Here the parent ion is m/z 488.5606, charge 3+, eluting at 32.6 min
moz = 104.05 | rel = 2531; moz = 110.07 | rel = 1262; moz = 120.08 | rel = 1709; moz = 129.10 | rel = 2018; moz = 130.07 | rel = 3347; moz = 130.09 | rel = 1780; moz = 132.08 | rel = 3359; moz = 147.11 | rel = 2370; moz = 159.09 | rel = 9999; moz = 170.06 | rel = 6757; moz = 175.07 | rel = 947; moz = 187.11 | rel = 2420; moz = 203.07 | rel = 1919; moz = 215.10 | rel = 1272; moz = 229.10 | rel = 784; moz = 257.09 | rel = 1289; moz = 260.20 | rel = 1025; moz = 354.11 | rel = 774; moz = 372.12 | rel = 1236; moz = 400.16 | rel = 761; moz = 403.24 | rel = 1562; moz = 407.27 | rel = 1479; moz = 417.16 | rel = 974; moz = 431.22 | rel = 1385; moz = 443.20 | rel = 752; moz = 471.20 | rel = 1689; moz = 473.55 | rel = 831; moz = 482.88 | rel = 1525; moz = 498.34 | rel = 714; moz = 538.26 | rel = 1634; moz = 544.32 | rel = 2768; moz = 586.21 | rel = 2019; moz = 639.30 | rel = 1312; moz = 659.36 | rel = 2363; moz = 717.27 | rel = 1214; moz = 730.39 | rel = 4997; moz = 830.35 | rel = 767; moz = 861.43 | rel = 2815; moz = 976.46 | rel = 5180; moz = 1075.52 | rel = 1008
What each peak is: 147.11 = y1, 260.20 = y2, 407.27 = y3, 544.32 = y4, 659.36 = y5, 730.39 = y6, 861.43 = y7, 431.22 = y7^2+, 976.46 = y8, 1075.52 = y9, 538.26 = y9^2+, 639.30 = y11^2+, 129.10 = y1-18, 130.09 = y1-17, 482.88 = parent-17^3+, 175.07 = internal SD-28, 187.11 = internal DV-28, 203.07 = internal SD, 215.10 = internal DV, 400.16 = internal DHF, 417.16 = internal SDVD, 104.05 = M immonium, 110.07 = H immonium, 120.08 = F immonium, 159.09 = W immonium
Peptide candidates:
  WSDVDMADHFLK | 99%
Mods: none
Monoisotopic mass: 1462.6551 Da
Share of listed intensity explained: 68%
Protein match: Cerebroside-sulfatase (Celly_0426, F0R9D9)
Position in protein: 258-269
Organism: Cellulophaga lytica

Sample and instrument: Species in the dataset: Cellulophaga lytica and Pseudosulfitobacter pseudonitzschiae. Sample details: material: cells from agar colonies; medium: RMAR agar (1.2% agar). The digesting enzyme was trypsin. Which instrument and fragmentation? Orbitrap Exploris 480 and HCD.